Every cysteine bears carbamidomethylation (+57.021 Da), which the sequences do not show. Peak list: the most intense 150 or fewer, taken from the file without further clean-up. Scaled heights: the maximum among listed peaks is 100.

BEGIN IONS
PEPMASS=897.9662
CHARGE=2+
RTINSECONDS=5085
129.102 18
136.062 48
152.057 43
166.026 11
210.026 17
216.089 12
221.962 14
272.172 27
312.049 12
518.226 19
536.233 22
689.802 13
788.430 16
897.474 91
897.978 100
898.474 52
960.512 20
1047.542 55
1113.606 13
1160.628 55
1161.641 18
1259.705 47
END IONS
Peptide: YGDTVVLSTATASKEPR (prob. 0.90)
Mods: none; Molecular formula: C77H127N21O28; Error: +1.1 ppm; Share of listed intensity explained: 39%; Bond coverage: 6 of 16; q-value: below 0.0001; Organism: Staphylococcus aureus; Precursor neutral mass: 1793.918 Da; Order not shown by the fragments: Y1-V5, T9-A10, T11-E15, P16-R17
Fragment ions: 272.172 y2+, 518.226 b5-H2O+, 536.233 b5+, 788.430 y7+, 960.512 y9+, 1047.542 y10+, 1160.628 y11+, 1161.641 y11+ 13C, 1259.705 y12+

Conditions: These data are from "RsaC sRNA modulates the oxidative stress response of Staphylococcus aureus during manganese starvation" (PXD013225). The biological source of the sample is Staphylococcus aureus. Conditions of this sample: material: cytoplasmic proteins; method: label-free nanoLC-MS/MS. Protein cleavage by trypsin.